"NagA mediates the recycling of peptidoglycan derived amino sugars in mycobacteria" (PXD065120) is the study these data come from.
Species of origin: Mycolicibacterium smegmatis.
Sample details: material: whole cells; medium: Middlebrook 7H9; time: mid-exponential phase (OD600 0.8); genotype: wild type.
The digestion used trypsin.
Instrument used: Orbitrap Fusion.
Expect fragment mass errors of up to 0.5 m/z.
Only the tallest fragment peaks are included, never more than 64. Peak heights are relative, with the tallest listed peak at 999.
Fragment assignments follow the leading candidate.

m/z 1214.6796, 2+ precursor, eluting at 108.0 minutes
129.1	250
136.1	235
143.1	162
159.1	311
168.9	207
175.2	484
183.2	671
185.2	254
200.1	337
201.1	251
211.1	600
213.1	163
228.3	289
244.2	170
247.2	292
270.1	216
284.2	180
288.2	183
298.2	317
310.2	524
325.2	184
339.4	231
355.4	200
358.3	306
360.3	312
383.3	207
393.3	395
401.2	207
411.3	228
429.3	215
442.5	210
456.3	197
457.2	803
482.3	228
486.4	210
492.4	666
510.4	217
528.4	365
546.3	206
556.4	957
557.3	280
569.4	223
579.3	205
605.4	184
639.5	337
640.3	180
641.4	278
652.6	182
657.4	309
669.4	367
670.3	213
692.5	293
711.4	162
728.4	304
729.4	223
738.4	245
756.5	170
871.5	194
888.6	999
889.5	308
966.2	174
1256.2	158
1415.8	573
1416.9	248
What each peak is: 175.2 (y1 +R), 492.4 (y4 +FAV), 579.3 (y5 +S), 692.5 (y6 +L), 888.6 (y8 +PV), 1415.8 (y13), 201.1 (b2 +SL), 298.2 (b3 +P), 411.3 (b4 +L), 510.4 (b5 +V), 657.4 (b6 +M(+15.99)), 756.5 (b7 +V), 871.5 (y8-NH3), 183.2 (b2-H2O), 393.3 (b4-H2O), 639.5 (b6-H2O), 738.4 (b7-H2O), 270.1 (a3), 383.3 (a4), 482.3 (a5), 640.3 (b6-H2O 13C), 889.5 (y8 13C), 1416.9 (y13 13C)
Assignment: SLPLVM(+15.99)VIGSPETSIPVLSFAVR
Estimated confidence: 99%
Modifications: oxidation on M6 | Elemental formula: C111H186N26O32S | Theoretical neutral mass: 2427.3447 Da | Precursor mass error: -0.0 ppm | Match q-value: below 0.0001 | Protein: Aminotransferase/cysteine desulfurase (MSMEI_6196, I7GAN2) | Protein positions: 313-335 | Species: Mycolicibacterium smegmatis | Measured neutral mass: 2427.345 Da